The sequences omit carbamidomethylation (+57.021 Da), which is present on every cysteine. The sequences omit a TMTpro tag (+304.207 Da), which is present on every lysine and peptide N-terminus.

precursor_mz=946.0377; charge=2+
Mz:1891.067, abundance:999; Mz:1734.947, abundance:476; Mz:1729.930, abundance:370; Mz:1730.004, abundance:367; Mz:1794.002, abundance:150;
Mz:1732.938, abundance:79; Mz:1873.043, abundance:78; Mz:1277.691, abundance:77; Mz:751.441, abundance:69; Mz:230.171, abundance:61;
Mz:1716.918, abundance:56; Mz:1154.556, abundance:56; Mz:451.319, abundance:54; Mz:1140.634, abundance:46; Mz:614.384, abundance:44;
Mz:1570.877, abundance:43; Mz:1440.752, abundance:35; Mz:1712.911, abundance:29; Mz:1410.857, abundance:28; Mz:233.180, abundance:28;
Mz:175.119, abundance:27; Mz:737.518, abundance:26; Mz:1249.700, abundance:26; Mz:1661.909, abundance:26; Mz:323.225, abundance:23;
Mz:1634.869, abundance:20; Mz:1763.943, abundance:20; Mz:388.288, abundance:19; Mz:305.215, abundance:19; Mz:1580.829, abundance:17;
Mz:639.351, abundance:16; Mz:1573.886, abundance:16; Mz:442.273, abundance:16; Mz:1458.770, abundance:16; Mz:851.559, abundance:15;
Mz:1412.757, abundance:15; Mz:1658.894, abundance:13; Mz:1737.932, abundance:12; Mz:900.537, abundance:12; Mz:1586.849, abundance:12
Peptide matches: {"KNCEHYK": "90%"}
Formula: C65[13C]21H138N16[15N]6O22S
Theoretical neutral mass: 1890.0603 Da
Precursor mass error: +0.3 ppm
Cleavages seen: 5 of 6
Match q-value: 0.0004
Species: Python bivittatus
Residues whose order the peaks leave open: C3-E4
What each peak is:
cleaved tag	305.215
y1	451.319
y2	614.384
b5++	639.351
b1	737.518
y3	751.441
b2	851.559
b4	1140.634
y6	1154.556
a5	1249.700
b5	1277.691
a6	1412.757
b6	1440.752
p	1891.067

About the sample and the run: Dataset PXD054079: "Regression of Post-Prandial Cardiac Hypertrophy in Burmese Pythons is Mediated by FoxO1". The sample originates from Python bivittatus. Sample conditions: material: heart ventricle tissue; mixed: pooled feeding timepoints (TMT multiplex). Proteins were subjected to digestion with trypsin. Spectrometer: Q Exactive HF-X. Fragment m/z values are singly charged equivalents where a charge could be assigned, and as recorded otherwise.